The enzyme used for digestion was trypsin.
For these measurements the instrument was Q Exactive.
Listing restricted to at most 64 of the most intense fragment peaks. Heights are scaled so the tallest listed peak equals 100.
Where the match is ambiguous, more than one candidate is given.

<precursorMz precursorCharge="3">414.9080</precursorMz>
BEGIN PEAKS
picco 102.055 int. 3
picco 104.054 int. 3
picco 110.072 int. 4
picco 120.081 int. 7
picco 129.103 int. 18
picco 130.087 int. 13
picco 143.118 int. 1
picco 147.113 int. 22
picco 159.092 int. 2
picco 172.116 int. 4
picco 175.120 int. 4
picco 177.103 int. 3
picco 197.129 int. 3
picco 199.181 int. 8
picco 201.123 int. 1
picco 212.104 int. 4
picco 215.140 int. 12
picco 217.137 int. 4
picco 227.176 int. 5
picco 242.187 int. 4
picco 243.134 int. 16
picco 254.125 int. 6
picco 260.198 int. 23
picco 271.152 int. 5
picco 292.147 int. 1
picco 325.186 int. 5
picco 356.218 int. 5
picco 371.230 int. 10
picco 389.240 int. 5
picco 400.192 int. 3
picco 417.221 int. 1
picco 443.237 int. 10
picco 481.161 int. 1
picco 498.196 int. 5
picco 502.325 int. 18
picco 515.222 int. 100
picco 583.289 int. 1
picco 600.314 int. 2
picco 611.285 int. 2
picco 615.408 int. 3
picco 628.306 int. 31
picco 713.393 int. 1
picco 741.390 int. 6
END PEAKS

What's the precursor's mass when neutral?
Using (m/z − 1.00728) × 3, the mass is 1241.702 Da.

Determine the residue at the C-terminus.
Lysine (K).

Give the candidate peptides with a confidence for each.
NREDLLLELK
Conf.: almost certain, 99%

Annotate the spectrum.
  102.055 immonium E
  129.103 y1-H2O
  130.087 y1-NH3
  147.113 y1
  199.181 internal LL-CO
  215.140 internal LE-CO
  227.176 internal LL
  242.187 y2-H2O
  243.134 internal LE
  254.125 b2-NH3
  260.198 y2
  271.152 b2
  356.218 internal LLE
  371.230 y3-H2O
  389.240 y3
  400.192 b3
  498.196 b4-NH3
  502.325 y4
  515.222 b4
  600.314 a5
  611.285 b5-NH3
  615.408 y5
  628.306 b5
  713.393 a6
  741.390 b6

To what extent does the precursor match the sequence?
The error is +3.4 ppm, given a calculated m/z of 414.9066.

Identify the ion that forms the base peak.
That peak, m/z 515.222, is b4: the first 4 residues (NRED), charge 1+.

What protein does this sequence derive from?
Transporter, major facilitator family protein (TPHV1_70039, A0A0B7H2I4, Treponema phagedenis), residues 530 to 539; number of other genes with the same peptide: 1.